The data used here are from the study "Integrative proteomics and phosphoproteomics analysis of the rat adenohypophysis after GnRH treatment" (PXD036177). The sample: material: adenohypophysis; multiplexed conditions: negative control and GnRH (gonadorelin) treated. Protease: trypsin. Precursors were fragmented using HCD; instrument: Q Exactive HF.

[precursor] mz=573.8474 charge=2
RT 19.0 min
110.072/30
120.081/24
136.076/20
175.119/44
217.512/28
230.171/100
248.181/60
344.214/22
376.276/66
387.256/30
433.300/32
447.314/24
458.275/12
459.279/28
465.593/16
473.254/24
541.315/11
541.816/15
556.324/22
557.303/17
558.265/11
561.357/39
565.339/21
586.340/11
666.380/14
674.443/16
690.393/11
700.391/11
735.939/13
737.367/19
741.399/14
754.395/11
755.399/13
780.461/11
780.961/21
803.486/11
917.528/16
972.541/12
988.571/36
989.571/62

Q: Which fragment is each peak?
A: 376.276 -> y1 +K(+229.16); 447.314 -> y2 +A; 561.357 -> y4 +GG; 690.393 -> y5 +E; 803.486 -> y6 +I; 344.214 -> b2 +(+229.16)-GG; 586.340 -> b4 +IE; 700.391 -> b6 +GG; 565.339 -> precursor-NH3^2; 230.171 -> cleaved tag

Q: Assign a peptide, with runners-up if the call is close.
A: (+229.16)-GGIEGGAK(+229.16)
Probability correct: 99%

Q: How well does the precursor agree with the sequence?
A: Calculation gives m/z 573.8478, hence an error of -0.7 ppm.

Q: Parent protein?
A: UPF0415 protein C7orf25 homolog (Q5M888), residues 30 to 37 (not unique: other genes encoding it, 1).

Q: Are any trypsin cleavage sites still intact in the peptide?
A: No, none.

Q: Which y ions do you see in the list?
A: y1, y2, y4, y5 and y6.